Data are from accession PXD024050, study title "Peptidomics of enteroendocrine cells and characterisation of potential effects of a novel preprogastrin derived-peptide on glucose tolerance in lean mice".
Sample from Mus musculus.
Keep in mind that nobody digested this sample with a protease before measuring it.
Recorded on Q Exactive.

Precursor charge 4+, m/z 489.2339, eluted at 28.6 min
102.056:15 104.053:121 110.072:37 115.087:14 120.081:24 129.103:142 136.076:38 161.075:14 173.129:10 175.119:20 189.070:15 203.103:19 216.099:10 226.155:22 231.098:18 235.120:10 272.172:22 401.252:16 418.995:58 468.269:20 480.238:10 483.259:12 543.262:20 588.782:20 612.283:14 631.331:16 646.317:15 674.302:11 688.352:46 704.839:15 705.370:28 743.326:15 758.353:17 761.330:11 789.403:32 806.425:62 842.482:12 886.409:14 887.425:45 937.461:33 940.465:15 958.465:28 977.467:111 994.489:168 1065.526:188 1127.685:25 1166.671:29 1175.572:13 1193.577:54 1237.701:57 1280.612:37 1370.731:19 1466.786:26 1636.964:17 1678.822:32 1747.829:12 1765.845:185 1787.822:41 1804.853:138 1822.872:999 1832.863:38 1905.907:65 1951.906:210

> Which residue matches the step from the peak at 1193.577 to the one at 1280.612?
They sit 87.035 apart, and that matches serine (S) (residue mass 87.032).

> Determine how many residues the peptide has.
19 amino acid residues.

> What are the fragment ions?
mz,ion
175.119,y1 +R
272.172,y2 +P
705.370,y6
806.425,y7 +T
937.461,y8 +M
994.489,y9 +G
1065.526,y10 +A
1193.577,y11 +Q
1280.612,y12 +S
704.839,y14^2 +GA
1678.822,y16 +NR
1765.845,y17 +S
1822.872,y18 +G
189.070,b2 +MG
674.302,b7
761.330,b8 +S
468.269,y4-17
631.331,y5-17
688.352,y6-17
789.403,y7-17
977.467,y9-17
1175.572,y11-18
588.782,y11-17^2
1747.829,y17-18
1804.853,y18-18
743.326,b8-18
161.075,a2
216.099,int SQ
104.053,imm M
136.076,imm Y

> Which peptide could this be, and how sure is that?
1. MGSNRGASQAGMTGYGRPR [99%]

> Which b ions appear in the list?
b2, b7 and b8.

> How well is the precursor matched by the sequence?
Calculation gives m/z 489.2337, hence an error of +0.4 ppm.

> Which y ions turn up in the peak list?
y1, y2, y6, y7, y8, y9, y10, y11, y12, y14, y16, y17 and y18.

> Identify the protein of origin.
Transgelin (Tagln, P37804), residues 179 to 197.